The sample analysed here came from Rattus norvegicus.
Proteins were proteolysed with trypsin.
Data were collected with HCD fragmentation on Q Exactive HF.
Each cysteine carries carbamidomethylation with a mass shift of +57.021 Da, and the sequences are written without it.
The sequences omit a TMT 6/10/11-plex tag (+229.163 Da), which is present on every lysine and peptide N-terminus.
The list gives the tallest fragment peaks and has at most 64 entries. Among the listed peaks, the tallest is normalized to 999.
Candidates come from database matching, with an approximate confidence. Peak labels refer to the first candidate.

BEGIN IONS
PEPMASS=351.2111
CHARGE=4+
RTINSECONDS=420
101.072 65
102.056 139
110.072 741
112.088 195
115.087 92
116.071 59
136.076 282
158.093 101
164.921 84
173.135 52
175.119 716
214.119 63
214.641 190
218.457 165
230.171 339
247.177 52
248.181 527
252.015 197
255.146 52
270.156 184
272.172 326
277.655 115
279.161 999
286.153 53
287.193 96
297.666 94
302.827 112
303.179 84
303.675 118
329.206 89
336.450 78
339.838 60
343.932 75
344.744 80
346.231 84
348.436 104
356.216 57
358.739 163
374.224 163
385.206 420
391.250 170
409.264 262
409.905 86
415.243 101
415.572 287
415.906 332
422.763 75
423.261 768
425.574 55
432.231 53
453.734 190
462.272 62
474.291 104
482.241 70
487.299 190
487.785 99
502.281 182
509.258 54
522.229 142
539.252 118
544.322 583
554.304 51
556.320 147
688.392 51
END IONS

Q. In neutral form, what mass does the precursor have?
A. It is 1400.815 Da, since (m/z − 1.00728) × 4 gives that value.

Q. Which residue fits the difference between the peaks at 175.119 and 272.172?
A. A gap of 97.053 fits proline (P), residue mass 97.053.

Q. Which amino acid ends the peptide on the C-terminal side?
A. R, that is, arginine.

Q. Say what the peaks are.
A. 102.06: imm E, 112.09: imm R-NH3, 158.09: y1-NH3, 175.12: y1, 214.64: y3++, 230.17: whole tag, 255.15: y2-NH3, 270.16: y4-H2O++, 272.17: y2, 279.16: y4++, 358.74: b2++, 409.91: b6+++, 423.26: b3++, 487.79: b4++

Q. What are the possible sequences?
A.
1. EKEERPR - probable, 95%

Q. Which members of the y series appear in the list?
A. y1, y2, y3 and y4.

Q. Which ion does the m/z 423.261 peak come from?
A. You are looking at b3++ at m/z 423.261, which corresponds to the first 3 residues (EKE), charge 2+.

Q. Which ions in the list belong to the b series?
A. b2, b3, b4 and b6.